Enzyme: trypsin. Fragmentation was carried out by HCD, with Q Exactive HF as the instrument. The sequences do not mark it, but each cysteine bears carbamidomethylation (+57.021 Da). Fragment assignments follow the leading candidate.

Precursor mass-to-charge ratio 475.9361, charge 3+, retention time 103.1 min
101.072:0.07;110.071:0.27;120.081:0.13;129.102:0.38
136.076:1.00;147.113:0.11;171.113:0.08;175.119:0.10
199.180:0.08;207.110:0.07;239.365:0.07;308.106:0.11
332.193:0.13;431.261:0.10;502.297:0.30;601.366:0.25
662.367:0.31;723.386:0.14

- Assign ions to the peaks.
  [(136.076, "Imm-Y"), (129.102, "y1-H2O"), (662.367, "b5"), (502.297, "y5"), (601.366, "y6"), (120.081, "Imm-F"), (332.193, "y3"), (147.113, "y1"), (308.106, "int(FC)"), (431.261, "y4"), (171.113, "int(VA)"), (101.072, "Imm-Q")]

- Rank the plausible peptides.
  KLFCIYVAVGQK [0.99]